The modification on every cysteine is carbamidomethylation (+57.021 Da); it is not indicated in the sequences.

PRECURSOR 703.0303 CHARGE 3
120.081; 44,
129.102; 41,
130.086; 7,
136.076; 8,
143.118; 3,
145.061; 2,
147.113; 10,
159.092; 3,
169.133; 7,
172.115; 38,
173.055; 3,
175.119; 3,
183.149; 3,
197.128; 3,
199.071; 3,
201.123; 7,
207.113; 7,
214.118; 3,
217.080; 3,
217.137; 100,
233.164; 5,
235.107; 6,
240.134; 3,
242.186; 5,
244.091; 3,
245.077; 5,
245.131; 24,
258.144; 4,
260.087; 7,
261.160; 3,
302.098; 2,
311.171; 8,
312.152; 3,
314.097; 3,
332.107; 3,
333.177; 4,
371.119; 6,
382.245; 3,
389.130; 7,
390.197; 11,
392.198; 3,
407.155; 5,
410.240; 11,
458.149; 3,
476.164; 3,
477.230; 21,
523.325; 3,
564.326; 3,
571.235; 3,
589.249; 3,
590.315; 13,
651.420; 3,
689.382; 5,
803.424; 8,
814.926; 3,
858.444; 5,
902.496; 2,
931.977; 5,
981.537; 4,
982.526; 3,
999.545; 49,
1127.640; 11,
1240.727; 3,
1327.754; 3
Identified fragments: 147.113 [y1]; 333.177 [y3]; 390.197 [y4]; 477.230 [y5]; 590.315 [y6]; 689.382 [y7]; 803.424 [y8]; 902.496 [y9]; 999.545 [y10]; 1127.640 [y11]; 564.326 [y11(2+)]; 1240.727 [y12]; 1327.754 [y13]; 814.926 [y16(2+)]; 858.444 [y17(2+)]; 931.977 [y18(2+)]; 245.131 [b2]; 392.198 [b3]; 129.102 [y1-18]; 130.086 [y1-17]; 258.144 [y2-18]; 981.537 [y10-18]; 982.526 [y10-17]; 217.137 [a2]; 145.061 [internal SG]; 169.133 [internal PV-28]; 173.055 [internal GD]; 197.128 [internal PV]; 199.071 [internal ES-18]; 201.123 [internal SL]; 207.113 [internal FS-28]; 214.118 [internal VN]; 217.080 [internal ES]; 233.164 [internal LF-28]; 235.107 [internal FS]; 242.186 [internal LK]; 244.091 [internal GGE]; 245.077 [internal DE]; 260.087 [internal SGD]; 261.160 [internal LF]; 302.098 [internal GDE]; 311.171 [internal PVN]; 314.097 [internal DES-18]; 332.107 [internal DES]; 389.130 [internal SGDE]; 407.155 [internal FSGD]; 410.240 [internal PVNV]; 523.325 [internal PVNVL]; 120.081 [immonium F]
Assignment: MLFSGDESLKPVNVLSGGEK (99%)
Elemental formula: C92H151N23O31S; Error: +1.1 ppm; Matched intensity: 85%; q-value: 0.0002; Source protein: Probable ATP-binding protein YbiT (TDE_1592, Q73MB7); Location: 430-449

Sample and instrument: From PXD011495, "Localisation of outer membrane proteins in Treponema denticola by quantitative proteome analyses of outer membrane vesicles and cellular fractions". Source species: Treponema denticola ATCC 35405. Proteolysis: trypsin. MS used: Q Exactive.